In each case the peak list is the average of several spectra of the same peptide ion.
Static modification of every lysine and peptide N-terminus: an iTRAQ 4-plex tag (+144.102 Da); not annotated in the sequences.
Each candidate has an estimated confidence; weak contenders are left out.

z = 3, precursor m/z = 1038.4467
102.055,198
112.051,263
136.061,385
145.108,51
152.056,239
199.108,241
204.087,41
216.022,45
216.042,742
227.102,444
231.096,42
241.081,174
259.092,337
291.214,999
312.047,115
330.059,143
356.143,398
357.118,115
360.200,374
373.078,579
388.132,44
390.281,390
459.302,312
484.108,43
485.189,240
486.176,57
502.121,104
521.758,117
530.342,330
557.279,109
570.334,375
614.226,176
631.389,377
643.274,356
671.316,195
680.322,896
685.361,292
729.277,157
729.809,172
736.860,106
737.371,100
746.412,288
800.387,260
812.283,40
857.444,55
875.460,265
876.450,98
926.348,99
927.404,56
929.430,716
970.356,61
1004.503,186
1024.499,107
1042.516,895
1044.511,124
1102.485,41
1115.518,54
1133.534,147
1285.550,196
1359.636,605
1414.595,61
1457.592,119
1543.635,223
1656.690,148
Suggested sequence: SQPIDDEIY[+79.9663]EELPEEEEDTAS[+79.9663]VK [0.99]
Mods: phosphorylation on Y9 and phosphorylation on S21; Bond coverage: 14 of 22; Source protein: Src kinase-associated phosphoprotein 2 (Skap2, Q3UND0); Protein positions: 252-274; Residues the ladder does not order: S1-Q2, P3-I4, P13-E15, E16-A20
Assigned peaks:
y1 291.214
y11-98^2+ 680.322
b8 1042.516
imm Y(ph) 216.042
b7 929.430
y11-98 1359.636
internal Y[+79.9663]E 373.078
internal PE 227.102
internal PEE 356.143
y2 390.281
y5-98 631.389
b4 570.334
b2 360.200
internal EE 259.092
y4-98 530.342
y3-98 459.302
b5 685.361
y6-98 746.412
y7-98 875.460
b6 800.387
internal PE-28 199.108
internal PEEE 485.189
b11 1543.635
imm E 102.055
b9 1285.550
y8-98 1004.503
internal PEEEE 614.226
internal EE-18 241.081
b12 1656.690
y9-98 1133.534
y11 1457.592
internal IY[+79.9663] 357.118
y3 557.279
b8-18 1024.499
y12-98^2+ 736.860
internal Y[+79.9663]EE 502.121
y12-98^2+ iso1 737.371
y7-98 iso1 876.450
b10 1414.595
cleaved tag 145.108
internal EEE 388.132
internal Y[+79.9663]EE-18 484.108
internal EE-28 231.096
y8 1102.485

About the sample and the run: Sampled organism(s): Mus musculus. Fragmentation: HCD.